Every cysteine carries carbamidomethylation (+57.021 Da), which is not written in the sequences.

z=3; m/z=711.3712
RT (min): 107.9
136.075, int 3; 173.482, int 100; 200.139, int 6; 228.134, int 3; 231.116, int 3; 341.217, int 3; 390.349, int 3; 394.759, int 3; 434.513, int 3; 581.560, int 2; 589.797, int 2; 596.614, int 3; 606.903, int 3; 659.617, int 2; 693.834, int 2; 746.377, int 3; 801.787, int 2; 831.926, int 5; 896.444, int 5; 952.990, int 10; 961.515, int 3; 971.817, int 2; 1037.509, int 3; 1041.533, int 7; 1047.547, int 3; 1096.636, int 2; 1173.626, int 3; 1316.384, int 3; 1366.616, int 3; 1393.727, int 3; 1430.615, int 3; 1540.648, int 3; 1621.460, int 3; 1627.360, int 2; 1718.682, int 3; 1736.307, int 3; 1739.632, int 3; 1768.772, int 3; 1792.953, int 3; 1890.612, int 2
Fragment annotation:
a2: 200.14
b2: 228.13
b3: 341.22
y11++: 589.80
y15++: 831.93
y16++: 896.44
y17++: 952.99
y10: 1041.53
Likeliest peptide: NLLEILEEHPGGLEGEQVR
Confidence: probable
Lower-ranked matches: -
Mods: none
Explained intensity: 19%
Bond coverage: 5 of 18
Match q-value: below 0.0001
Observed mass: 2131.092 Da
Order not fixed by the main ion series: N1-L2, I5-E8, P10-R19

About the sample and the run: The sample was sourced from Chlamydomonas reinhardtii. Recorded for this sample: material: soluble secretome of mating gametes; extract: SDS-PAGE gel slice, tryptic digest. Cleaved with trypsin. Instrument: Orbitrap Fusion, HCD.